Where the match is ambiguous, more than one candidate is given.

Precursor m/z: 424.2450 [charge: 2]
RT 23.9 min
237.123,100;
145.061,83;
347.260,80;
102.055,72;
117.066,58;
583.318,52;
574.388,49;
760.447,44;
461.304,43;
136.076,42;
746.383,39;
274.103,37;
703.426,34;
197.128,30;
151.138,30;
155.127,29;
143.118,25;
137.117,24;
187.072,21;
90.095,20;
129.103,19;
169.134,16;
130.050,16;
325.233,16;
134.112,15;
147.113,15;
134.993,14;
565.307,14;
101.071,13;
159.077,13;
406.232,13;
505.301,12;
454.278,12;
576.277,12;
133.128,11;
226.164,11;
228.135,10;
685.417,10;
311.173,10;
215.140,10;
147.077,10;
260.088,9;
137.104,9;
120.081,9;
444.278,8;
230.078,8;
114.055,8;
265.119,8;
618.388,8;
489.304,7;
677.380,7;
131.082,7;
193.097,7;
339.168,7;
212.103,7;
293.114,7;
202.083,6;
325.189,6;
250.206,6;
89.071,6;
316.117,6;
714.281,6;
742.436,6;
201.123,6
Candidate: SGEINPVK(+4.03)
Probability correct: 99%
Mods: a SILAC label on K8
Formula: C36H58[2H]4N10O13
Error: +0.7 ppm
Bonds covered: 7 of 7
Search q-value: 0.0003
Peaks accounted for: 102.06 imm. E | 117.07 a2 | 133.13 y1-H2O | 134.11 y1-NH3 | 145.06 b2 | 151.14 y1 | 250.21 y2 | 274.10 b3 | 311.17 int. NPV | 325.19 int. INP | 347.26 y3 | 444.28 y4-NH3 | 461.30 y4 | 574.39 y5 | 685.42 y6-H2O | 703.43 y6 | 742.44 y7-H2O | 760.45 y7

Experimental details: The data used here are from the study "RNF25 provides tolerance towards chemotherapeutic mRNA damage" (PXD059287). Source organism: Homo sapiens. Conditions of this sample: strain: HAP1; material: cells; dose: 5 µM; time: 4 hours; extract: diGly (ubiquitin remnant) peptide enrichment. Digest: trypsin. MS2 spectra: HCD, acquired on Q Exactive Plus.